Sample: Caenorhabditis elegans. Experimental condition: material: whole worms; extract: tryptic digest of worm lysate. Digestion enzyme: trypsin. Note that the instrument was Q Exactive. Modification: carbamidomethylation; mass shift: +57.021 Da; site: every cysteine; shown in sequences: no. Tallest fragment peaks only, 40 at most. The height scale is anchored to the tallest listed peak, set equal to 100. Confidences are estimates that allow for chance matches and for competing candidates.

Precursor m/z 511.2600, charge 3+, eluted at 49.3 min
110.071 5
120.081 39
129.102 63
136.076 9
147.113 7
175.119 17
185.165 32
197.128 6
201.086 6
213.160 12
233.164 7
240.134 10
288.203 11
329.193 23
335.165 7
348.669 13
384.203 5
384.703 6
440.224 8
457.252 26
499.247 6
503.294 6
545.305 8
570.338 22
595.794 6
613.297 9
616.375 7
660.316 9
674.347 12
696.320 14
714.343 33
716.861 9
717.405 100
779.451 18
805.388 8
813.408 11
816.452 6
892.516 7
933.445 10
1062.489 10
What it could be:
  VLEKEQMEQELR (confidence 90%)
Molecular formula: C64H110N18O23S
Theoretical neutral mass: 1530.7712 Da
Share of listed intensity explained: 23%
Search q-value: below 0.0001
Neutral mass: 1530.758 Da
Order not fixed by the main ion series: Q9-E10
Assigned peaks: y1+ 175.119 | a2+ 185.165 | b2+ 213.160 | y2+ 288.203 | y4+ 545.305 | y9++ 595.794 | y10++ 660.316 | y5+ 674.347 | y11++ 716.861 | y6+ 805.388 | y7+ 933.445 | y8+ 1062.489